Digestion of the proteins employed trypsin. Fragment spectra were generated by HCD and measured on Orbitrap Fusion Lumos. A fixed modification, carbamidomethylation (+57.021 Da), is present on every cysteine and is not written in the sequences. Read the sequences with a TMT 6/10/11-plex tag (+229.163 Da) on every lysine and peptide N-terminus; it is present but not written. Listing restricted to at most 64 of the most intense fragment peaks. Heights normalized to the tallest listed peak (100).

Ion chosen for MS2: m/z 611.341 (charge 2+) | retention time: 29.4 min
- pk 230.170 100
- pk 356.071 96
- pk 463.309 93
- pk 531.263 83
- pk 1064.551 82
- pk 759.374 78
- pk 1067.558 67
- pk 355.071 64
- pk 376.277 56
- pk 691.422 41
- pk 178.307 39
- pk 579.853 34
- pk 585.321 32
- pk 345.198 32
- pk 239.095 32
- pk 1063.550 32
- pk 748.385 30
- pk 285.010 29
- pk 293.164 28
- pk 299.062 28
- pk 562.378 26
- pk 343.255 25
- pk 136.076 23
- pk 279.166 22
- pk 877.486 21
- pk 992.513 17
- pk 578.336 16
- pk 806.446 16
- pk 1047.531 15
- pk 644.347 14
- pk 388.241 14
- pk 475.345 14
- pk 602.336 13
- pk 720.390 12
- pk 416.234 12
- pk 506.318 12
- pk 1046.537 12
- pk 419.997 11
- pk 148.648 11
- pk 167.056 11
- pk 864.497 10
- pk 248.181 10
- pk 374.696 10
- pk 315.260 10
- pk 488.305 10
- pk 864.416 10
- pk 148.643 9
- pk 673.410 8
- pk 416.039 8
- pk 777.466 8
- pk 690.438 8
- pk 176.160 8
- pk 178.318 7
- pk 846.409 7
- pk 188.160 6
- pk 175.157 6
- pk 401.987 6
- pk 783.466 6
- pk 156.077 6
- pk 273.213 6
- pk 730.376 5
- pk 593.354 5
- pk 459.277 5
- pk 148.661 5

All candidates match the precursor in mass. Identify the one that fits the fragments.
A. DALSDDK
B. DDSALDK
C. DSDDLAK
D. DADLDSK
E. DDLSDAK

Answer D: DADLDSK. Matches among the b and y ions: 6 for A, 4 for B, 4 for C, 12 for D and 4 for E.

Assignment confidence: 99%
Labelled peaks:
- cleaved tag, 230.170
- b1, 345.198
- y1, 376.277
- a2, 388.241
- b2, 416.234
- y2, 463.309
- b3, 531.263
- y3, 578.336
- precursor-H2O 2+, 602.336
- b4, 644.347
- y4-H2O, 673.410
- y4, 691.422
- b5, 759.374
- y5, 806.446
- b6, 846.409
- y6, 877.486